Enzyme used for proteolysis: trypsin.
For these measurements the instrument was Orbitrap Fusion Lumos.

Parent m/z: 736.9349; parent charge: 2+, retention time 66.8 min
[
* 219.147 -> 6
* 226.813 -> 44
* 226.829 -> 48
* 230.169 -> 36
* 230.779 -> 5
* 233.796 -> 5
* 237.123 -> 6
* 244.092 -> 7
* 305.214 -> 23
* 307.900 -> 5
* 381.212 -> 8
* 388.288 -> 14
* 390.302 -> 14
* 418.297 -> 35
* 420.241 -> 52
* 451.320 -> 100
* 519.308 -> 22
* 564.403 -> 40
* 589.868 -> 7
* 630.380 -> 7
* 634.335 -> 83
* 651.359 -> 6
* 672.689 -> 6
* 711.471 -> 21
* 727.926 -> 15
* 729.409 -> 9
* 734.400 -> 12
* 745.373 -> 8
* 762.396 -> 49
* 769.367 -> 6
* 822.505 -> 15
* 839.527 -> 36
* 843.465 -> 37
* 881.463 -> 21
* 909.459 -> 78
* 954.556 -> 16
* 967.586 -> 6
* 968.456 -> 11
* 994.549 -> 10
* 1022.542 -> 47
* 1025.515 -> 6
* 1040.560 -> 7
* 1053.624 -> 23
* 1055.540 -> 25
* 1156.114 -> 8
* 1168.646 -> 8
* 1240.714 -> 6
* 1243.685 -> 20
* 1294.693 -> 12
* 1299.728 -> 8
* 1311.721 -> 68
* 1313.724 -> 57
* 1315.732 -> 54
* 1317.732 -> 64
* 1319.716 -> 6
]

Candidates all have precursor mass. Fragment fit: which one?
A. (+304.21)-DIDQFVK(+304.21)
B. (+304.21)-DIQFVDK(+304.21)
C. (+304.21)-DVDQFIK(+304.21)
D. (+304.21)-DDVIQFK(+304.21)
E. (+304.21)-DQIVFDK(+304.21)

(+304.21)-DVDQFIK(+304.21), candidate C.

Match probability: 0.99
Assigned peaks: internal DQ 244.092, intact tag 305.214, b1 420.241, y1 451.320, b2 519.308, y2 564.403, b3 634.335, y3 711.471, precursor-18(2+) 727.926, a4 734.400, b4-17 745.373, b4 762.396, y4-17 822.505, y4 839.527, a5 881.463, b5 909.459, y5 954.556, a6 994.549, b6 1022.542, y6 1053.624